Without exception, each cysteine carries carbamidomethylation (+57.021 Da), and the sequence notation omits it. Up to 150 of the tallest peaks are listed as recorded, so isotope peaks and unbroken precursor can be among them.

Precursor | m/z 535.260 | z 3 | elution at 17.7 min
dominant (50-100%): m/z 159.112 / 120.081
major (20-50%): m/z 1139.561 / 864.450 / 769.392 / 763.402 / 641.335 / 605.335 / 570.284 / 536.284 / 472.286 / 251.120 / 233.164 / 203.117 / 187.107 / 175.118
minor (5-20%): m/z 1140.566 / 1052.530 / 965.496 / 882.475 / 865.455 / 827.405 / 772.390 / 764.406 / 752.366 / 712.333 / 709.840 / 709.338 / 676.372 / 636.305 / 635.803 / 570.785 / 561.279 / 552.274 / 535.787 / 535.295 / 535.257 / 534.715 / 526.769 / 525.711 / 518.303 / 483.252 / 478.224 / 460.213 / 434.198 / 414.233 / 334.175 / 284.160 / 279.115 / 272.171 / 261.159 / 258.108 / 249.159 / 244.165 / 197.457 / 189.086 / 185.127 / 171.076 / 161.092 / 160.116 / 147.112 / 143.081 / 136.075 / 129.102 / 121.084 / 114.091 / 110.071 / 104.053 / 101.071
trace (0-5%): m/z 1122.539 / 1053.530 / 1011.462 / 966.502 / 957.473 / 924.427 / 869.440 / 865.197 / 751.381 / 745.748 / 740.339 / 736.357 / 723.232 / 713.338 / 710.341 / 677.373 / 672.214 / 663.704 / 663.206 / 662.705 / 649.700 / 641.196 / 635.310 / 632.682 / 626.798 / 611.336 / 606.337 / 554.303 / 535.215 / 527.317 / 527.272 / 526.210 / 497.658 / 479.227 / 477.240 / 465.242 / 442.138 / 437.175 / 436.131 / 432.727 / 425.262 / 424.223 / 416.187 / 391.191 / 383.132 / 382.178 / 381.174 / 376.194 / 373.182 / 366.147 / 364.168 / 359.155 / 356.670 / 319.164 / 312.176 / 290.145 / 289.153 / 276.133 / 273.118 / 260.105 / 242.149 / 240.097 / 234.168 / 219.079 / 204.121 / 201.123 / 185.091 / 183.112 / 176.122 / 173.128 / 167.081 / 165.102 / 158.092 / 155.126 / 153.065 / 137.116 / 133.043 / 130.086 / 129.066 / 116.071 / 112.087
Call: SVFMSSTTSASGTGRK 0.99
Mods: none; From protein: E3 UFM1-protein ligase 1 (UFL1, O94874); Location: 519-534
Fragment ions:
104.053  Imm-M
112.087  Imm-R-NH3
120.081  Imm-F
121.084  Imm-F+i
129.102  y1-H2O
130.086  y1-NH3
147.112  y1
159.112  a2
160.116  a2+i
161.092  int(ST-CO)
171.076  int(ST-H2O)
187.107  b2
189.086  int(ST)
219.079  int(MS)
251.120  int(FM-CO)
279.115  int(FM)
334.175  b3
366.147  int(FMS)
432.727  y9^2
483.252  y10^2
518.303  y5
526.769  y11^2
527.272  y11^2+i
535.257  precursor^3
561.279  y12-H2O^2
570.284  y12^2
570.785  y12^2+i
605.335  y6
606.337  y6+i
626.798  y13-H2O^2
635.803  y13^2
636.305  y13^2+i
676.372  y7
677.373  y7+i
709.338  y14^2
709.840  y14^2+i
710.341  y14^2+2i
763.402  y8
764.406  y8+i
864.450  y9
865.455  y9+i
965.496  y10
966.502  y10+i
1052.530  y11
1053.530  y11+i
1122.539  y12-NH3
1139.561  y12
1140.566  y12+i

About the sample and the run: Material from Homo sapiens was analysed. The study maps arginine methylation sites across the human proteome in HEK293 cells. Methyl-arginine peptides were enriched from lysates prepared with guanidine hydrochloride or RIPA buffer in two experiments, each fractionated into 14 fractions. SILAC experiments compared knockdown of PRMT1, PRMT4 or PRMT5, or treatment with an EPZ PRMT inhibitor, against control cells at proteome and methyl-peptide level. The sample: strain: HEK293; material: cells; extract: total proteome; method: SILAC labelling; fraction: 01. Protein cleavage by trypsin. Fragmentation | HCD.